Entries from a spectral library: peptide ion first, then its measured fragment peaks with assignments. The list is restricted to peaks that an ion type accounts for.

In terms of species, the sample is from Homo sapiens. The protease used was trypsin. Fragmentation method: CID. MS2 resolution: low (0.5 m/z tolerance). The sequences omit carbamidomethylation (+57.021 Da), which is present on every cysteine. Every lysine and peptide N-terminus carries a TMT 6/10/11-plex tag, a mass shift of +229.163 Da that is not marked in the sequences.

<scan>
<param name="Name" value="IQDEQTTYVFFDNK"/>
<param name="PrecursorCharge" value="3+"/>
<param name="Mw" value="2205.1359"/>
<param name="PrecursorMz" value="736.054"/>
<masses>376.32 377.39 450.54 490.27 514.22 586.31 587.26 596.06 605.18 606.28 654.65 715.44 752.26 753.25 801.80 843.24 882.24 883.38 899.38 944.41 998.44 1045.42 1208.44 1307.58</masses>
<heights>13 4 9 19 10 2 6 84 52 10 100 4 23 13 17 4 9 5 23 2 5 4 3 5</heights>
<annotation>"y1" "y1 isotope" "y5++" "y2" "b7-H2O++" "b3" "y3-H2O" "b8-H2O++" "y3" "y3 isotope" "b9++" "b4" "y4" "y4 isotope" "b11++ or y11-H2O++" "b5" "y5-NH3" "y5-NH3 isotope" "y5" "b6" "y6" "b7" "b8" "b9"</annotation>
</scan>
Assignment confidence: confident

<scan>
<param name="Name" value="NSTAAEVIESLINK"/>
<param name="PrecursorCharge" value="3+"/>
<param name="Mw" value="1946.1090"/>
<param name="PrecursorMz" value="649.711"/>
<masses>376.21 377.27 451.67 472.29 490.28 491.27 504.20 508.23 572.71 586.26 603.24 607.41 616.13 663.82 672.72 716.38 729.39 803.26 804.38 902.40 903.34 1213.55</masses>
<heights>56 6 18 8 100 13 5 40 30 28 86 52 16 71 24 7 87 17 6 22 5 6</heights>
<annotation>"y1" "y1 isotope" "b7++" "y2-H2O" "y2" "y2 isotope" "a3" "b8++" "b9++ or y8++" "b4-NH3 or y3-NH3" "b4 or y3" "b10-H2O++" "b10++" "b11-H2O++ or y10-H2O++" "b11++ or y10++" "y4" "b12++" "b6" "b6 isotope" "b7" "b7 isotope" "b10-H2O"</annotation>
</scan>
Assignment confidence: confident

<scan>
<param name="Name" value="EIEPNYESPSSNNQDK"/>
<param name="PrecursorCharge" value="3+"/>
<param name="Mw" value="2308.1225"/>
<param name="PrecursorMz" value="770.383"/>
<masses>376.26 472.16 491.29 492.31 552.87 559.87 596.42 601.27 603.36 619.37 733.20 734.34 812.30 813.28 846.00 847.31 848.31 909.77 934.34 975.37 976.36 1021.41 1104.45 1105.50 1118.73 1191.48 1192.55 1205.48 1206.61</masses>
<heights>15 4 22 3 12 100 14 27 67 17 13 4 20 6 15 11 3 8 7 12 3 4 36 15 23 43 21 5 3</heights>
<annotation>"y1" "b2" "y2" "y2 isotope" "b7++" "y8++" "b8++" "b3" "y9++" "y3" "y4" "y4 isotope" "b5" "b5 isotope" "b13++ or y13-H2O++" "y5" "y5 isotope" "b14++" "y6" "b6" "b6 isotope" "y7" "b7" "b7 isotope" "y8" "b8" "b8 isotope" "y9" "y9 isotope"</annotation>
</scan>
Assignment confidence: confident

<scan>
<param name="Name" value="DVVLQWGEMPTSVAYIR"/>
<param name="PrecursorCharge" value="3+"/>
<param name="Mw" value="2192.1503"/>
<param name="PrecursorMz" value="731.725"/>
<masses>451.17 452.22 454.06 504.21 522.18 543.18 578.69 621.24 635.23 644.65 656.29 705.59 708.20 769.30 784.33 785.37 836.58 872.32 906.36 953.60 970.36 1037.35 1038.22 1156.44 1287.53</masses>
<heights>25 10 39 11 26 17 50 12 7 39 18 41 19 13 64 36 8 30 100 10 14 10 8 13 12</heights>
<annotation>"y3" "y3 isotope" "y8++" "y4-H2O" "y4" "b3" "b8++" "y5" "b9-H2O++" "b9++" "b4" "y12++" "y6" "y13++" "b5" "b5 isotope" "b13++" "b14++" "y8" "b15++" "b6" "y9" "y9 isotope" "b8" "b9"</annotation>
</scan>
Assignment confidence: confident